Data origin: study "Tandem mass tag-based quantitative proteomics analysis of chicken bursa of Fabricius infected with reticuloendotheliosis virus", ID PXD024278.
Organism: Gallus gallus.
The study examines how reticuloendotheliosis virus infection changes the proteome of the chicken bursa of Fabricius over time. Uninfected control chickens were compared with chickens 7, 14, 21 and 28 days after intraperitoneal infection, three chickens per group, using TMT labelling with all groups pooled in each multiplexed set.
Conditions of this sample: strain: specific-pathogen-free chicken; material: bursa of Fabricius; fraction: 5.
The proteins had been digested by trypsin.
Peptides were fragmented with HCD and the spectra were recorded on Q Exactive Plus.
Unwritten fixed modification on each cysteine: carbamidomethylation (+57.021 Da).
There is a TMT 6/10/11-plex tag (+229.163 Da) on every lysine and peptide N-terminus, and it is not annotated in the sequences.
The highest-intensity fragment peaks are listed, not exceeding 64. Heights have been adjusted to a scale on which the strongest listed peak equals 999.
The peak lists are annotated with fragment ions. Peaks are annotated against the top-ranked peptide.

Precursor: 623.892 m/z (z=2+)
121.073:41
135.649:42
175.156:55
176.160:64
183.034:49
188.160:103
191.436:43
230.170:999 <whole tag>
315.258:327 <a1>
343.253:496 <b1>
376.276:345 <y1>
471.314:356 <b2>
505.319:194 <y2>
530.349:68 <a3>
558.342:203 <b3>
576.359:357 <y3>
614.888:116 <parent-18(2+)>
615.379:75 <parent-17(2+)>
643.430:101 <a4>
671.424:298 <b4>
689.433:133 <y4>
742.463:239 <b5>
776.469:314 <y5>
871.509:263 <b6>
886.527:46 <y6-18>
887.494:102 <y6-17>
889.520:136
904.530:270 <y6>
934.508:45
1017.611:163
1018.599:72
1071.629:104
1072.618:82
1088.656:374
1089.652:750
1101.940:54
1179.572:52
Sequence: LQSLAEK
Assignment confidence: confident
Lower-ranked matches: -
Modifications: only the fixed ones
Molecular formula: C50[13C]8H101N11[15N]2O16
Matched intensity: 70%
Backbone bonds with an ion: 6 of 6
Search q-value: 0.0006
Protein match: DNA damage-binding protein 1 (DDB1, Q805F9)
Position in protein: 858-864
Residues the ladder does not order: none